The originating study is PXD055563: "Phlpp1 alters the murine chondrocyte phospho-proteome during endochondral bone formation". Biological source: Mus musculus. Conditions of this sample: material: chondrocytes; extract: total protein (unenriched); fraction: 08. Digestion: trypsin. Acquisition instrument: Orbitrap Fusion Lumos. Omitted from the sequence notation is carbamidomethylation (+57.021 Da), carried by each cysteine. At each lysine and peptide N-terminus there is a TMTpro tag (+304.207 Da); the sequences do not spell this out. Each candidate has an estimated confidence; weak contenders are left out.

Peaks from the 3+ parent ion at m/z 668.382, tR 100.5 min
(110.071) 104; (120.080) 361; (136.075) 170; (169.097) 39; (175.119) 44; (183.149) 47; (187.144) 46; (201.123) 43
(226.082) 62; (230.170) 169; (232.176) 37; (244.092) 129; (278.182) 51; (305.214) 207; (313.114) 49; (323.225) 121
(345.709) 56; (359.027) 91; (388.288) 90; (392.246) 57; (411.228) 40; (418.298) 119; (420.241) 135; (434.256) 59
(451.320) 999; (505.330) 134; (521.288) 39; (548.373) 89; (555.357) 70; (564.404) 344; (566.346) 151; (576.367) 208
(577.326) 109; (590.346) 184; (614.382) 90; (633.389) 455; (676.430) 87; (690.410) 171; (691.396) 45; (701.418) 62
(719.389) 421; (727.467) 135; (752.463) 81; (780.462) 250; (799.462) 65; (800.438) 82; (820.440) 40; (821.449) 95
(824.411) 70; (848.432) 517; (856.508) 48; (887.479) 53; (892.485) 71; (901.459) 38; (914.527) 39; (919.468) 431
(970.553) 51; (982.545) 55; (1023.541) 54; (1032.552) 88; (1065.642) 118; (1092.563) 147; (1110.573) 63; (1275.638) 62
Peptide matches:
1. SLAGFQDSILTDK | 99%
Monoisotopic mass: 2002.1232 Da
Explained intensity: 38%
Backbone bonds with an ion: 9 of 12
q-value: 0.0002
Source protein: Conserved oligomeric Golgi complex subunit 7 (Cog7, Q3UM29)
Protein positions: 509-521
Species: Mus musculus
Ions assigned: 120.080 (imm F), 305.214 (cleaved tag), 392.246 (b1), 451.320 (y1), 505.330 (b2), 548.373 (a3), 566.346 (y2), 576.367 (b3), 633.389 (b4), 752.463 (a5), 780.462 (b5), 1023.541 (b7), 1092.563 (b8-H2O), 1110.573 (b8)
Probable co-eluting peptide: DLGEEALNEYLK (3+, m/z 668.04): 564.404 (y2), 590.346 (b3), 719.389 (b4), 727.467 (y3), 848.432 (b5), 856.508 (y4), 919.468 (b6), 970.553 (y5), 1032.552 (b7), 1275.638 (b9)